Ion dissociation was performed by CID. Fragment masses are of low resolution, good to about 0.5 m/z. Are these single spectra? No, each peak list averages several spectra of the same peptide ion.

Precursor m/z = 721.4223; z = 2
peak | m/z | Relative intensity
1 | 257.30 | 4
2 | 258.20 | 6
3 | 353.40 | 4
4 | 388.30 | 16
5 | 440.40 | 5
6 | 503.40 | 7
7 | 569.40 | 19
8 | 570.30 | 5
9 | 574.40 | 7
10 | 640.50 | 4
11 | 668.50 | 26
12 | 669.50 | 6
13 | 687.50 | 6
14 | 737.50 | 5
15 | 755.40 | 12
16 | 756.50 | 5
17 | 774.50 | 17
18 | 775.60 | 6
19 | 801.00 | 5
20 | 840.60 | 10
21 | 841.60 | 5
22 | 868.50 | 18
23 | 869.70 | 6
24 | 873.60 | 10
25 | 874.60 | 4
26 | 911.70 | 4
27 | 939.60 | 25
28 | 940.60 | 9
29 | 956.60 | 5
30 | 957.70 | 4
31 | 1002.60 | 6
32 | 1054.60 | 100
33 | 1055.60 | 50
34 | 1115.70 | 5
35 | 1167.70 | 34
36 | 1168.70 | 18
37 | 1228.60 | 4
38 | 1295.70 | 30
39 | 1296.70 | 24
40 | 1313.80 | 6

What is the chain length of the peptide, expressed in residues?
The peptide is 13 residues long.

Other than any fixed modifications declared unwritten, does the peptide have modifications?
The answer is no.

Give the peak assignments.
388.30: y(3)+; 503.40: y(4)+; 574.40: y(5)+; 687.50: y(6)+; 774.50: y(7)+; 873.60: y(8)+; 1002.60: y(9)+; 1115.70: y(10)+; 440.40: b(4)+; 569.40: b(5)+; 668.50: b(6)+; 755.40: b(7)+; 868.50: b(8)+; 939.60: b(9)+; 1054.60: b(10)+; 1167.70: b(11)+; 1295.70: b(12)+; 257.30: y(2)-H2O+; 258.20: y(2)-NH3+; 737.50: b(7)-H2O+; 640.50: a(6)+; 840.60: a(8)+; 911.70: a(9)+; 570.30: b(5)+ M+1; 775.60: y(7)+ M+1; 874.60: y(8)+ M+1; 940.60: b(9)+ M+1; 1055.60: b(10)+ M+1; 1168.70: b(11)+ M+1; 1296.70: b(12)+ M+1

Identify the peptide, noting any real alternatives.
GRILEVSLADLQK (0.99)

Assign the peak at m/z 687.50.
The m/z 687.50 peak is y(6)+, meaning the last 6 residues (LADLQK), charge 1+.

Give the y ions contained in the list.
y3, y4, y5, y6, y7, y8, y9 and y10.